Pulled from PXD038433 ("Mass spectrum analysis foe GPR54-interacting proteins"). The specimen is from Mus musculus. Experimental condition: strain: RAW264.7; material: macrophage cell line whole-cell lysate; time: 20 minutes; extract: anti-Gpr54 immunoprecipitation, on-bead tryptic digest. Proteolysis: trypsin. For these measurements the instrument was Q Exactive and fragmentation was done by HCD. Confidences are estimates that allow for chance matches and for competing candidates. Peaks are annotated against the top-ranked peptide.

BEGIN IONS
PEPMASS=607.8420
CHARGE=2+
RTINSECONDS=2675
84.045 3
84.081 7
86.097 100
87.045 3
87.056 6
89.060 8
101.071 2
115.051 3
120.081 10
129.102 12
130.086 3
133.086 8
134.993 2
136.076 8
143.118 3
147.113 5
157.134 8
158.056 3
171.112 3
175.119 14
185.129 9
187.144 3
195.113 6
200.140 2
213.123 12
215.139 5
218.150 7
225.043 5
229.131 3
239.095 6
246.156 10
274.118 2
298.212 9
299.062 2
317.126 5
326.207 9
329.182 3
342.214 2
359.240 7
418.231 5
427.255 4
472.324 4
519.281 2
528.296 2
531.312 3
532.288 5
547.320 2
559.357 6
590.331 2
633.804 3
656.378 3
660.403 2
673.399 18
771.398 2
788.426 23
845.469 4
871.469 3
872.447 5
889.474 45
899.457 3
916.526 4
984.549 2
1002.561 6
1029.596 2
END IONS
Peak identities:
  175.12 y1 +R
  246.16 y2 +A
  359.24 y3 +I
  472.32 y4 +L
  559.36 y5 +S
  673.40 y6 +N
  788.43 y7 +D
  889.47 y8 +T
  1002.56 y9 +L
  213.12 b2 +(fo)-IA
  326.21 b3 +L
  427.26 b4 +T
  229.13 y2-NH3
  342.21 y3-NH3
  656.38 y6-NH3
  771.40 y7-NH3
  871.47 y8-H2O
  872.45 y8-NH3
  984.55 y9-H2O
  528.30 y10-H2O^2+
  195.11 b2-H2O
  185.13 a2
  298.21 a3
  187.14 internal-LT-CO
  215.14 internal-LT
  86.10 immonium L/I
  87.06 immonium N
Peptide candidates:
- (fo)-IALTDNSLIAR	probable
PTMs: formylation on the N-terminus; Calculated monoisotopic mass: 1213.6667 Da; Precursor error: +2.3 ppm; Matched intensity: 66%; Backbone bonds with an ion: 9 of 10; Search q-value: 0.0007; Protein match: Large ribosomal subunit protein uL30 (Rpl7, P14148); Protein positions: 189-199; Protein's organism: Mus musculus; Precursor neutral mass: 1213.669 Da; Order not shown by the fragments: I1-A2